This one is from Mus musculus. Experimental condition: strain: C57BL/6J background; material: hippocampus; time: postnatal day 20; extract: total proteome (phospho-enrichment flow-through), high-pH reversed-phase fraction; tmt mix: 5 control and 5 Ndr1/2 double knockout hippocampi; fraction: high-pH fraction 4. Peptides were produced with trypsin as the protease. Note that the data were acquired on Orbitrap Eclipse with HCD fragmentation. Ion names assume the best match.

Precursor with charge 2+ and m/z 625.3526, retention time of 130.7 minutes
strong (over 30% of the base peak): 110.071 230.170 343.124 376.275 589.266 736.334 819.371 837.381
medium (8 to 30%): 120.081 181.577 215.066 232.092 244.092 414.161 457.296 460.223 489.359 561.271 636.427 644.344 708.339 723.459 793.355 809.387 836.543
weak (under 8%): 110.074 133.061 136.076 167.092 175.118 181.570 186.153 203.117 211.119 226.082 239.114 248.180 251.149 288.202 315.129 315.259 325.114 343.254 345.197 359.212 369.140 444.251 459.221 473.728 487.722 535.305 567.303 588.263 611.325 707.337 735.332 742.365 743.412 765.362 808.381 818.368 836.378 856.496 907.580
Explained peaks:
  120.081 immonium F
  215.066 b2
  230.170 whole tag
  315.129 a3
  325.114 b3-H2O
  343.124 b3
  376.275 y1
  414.161 b4
  489.359 y2
  636.427 y3
  723.459 y4
  836.543 y5
  907.580 y6
Ranking:
- (+42.01)-GDQALSFLK(+229.16) (prob. 99%)
Modified residues: acetylation on the N-terminus and a TMT 6/10/11-plex tag on K9
Intensity explained: 31%
Backbone bonds with an ion: 7 of 8
Protein's organism: Mus musculus
Residues the ladder does not order: G1-D2